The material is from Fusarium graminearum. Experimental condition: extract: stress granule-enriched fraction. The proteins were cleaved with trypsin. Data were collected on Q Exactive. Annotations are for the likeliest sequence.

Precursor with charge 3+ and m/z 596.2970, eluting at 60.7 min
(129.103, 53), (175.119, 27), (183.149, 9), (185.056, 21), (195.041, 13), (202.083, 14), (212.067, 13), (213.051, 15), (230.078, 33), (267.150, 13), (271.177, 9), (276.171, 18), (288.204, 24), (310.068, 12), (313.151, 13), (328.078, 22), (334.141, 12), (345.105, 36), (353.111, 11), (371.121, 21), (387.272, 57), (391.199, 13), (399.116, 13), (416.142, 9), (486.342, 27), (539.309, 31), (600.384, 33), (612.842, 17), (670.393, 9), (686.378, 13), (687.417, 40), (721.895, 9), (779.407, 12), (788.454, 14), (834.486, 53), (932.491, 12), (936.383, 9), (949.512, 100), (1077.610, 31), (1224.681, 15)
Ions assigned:
y1+ +R	175.119
y2+ +L	288.204
y3+ +V	387.272
y4+ +V	486.342
y5+ +N	600.384
y6+ +S	687.417
y7+ +F	834.486
y8+ +D	949.512
y9+ +K	1077.610
y9++	539.309
y10+ +F	1224.681
y10++	612.842
y11++ +F	686.378
y12++ +A	721.895
y13++ +D	779.407
b2+ +DN	230.078
b3+ +D	345.105
b4+ +A	416.142
y2-NH3+	271.177
y6-NH3+	670.393
y8-NH3+	932.491
b2-H2O+	212.067
b2-NH3+	213.051
b3-NH3+	328.078
b4-NH3+	399.116
b8-NH3+	936.383
a2+	202.083
int FK	276.171
int DAF	334.141
int FKD	391.199
ID: DNDAFFKDFSNVVLR
Confidence: 99%
Close rivals: n/a
Modified residues: none
Elemental formula: C81H119N21O25
Precursor error: +0.3 ppm
Share of listed intensity explained: 80%
Cleavages seen: 13 of 14
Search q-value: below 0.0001
Protein: Cytochrome c peroxidase, mitochondrial (CCP1, Q4ING3)
Position in protein: 319-333
Order not shown by the fragments: D1-N2